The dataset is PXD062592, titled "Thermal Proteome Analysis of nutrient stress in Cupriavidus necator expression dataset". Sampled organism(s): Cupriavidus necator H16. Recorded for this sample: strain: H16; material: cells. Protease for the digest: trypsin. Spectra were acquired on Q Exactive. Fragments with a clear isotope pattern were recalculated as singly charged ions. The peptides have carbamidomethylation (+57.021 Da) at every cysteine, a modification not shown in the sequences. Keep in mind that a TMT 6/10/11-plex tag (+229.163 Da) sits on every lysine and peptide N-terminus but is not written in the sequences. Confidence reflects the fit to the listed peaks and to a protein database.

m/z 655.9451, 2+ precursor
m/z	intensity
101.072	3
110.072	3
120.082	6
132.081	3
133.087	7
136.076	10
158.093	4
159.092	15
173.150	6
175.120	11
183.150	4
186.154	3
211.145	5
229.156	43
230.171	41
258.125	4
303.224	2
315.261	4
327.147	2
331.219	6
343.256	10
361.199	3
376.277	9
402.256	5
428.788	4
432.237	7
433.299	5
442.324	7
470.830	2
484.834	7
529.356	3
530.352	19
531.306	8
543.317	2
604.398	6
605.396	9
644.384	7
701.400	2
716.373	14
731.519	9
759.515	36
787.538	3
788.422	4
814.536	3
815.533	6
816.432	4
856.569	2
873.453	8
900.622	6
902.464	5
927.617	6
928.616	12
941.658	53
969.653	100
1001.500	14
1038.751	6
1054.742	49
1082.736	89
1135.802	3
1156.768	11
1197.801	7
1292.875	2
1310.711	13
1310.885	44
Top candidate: TAKPLLPL
Estimated confidence: high, 98%
Chemical formula: C57[13C]8H113N11[15N]2O14
Calculated monoisotopic mass: 1309.8739 Da
Intensity explained: 61%
Species: Cupriavidus necator
Neutral mass: 1309.876 Da
Cleavage: one end was not made by the enzyme
Labelled peaks:
101.072	3	none
110.072	3	none
120.082	6	none
132.081	3	none
133.087	7	none
136.076	10	none
158.093	4	none
159.092	15	none
173.150	6	none
175.120	11	none
183.150	4	none
186.154	3	none
211.145	5	y2-H2O
229.156	43	y2
230.171	41	whole tag
258.125	4	none
303.224	2	a1
315.261	4	none
327.147	2	none
331.219	6	b1
343.256	10	none
361.199	3	none
376.277	9	none
402.256	5	b2
428.788	4	b4++
432.237	7	none
433.299	5	none
442.324	7	none
470.830	2	none
484.834	7	none
529.356	3	none
530.352	19	none
531.306	8	none
543.317	2	none
604.398	6	none
605.396	9	none
644.384	7	none
701.400	2	none
716.373	14	none
731.519	9	a3
759.515	36	b3
787.538	3	none
788.422	4	none
814.536	3	none
815.533	6	none
816.432	4	none
856.569	2	b4
873.453	8	none
900.622	6	none
902.464	5	none
927.617	6	none
928.616	12	none
941.658	53	a5
969.653	100	b5
1001.500	14	none
1038.751	6	none
1054.742	49	a6
1082.736	89	b6
1135.802	3	none
1156.768	11	none
1197.801	7	none
1292.875	2	none
1310.711	13	none
1310.885	44	precursor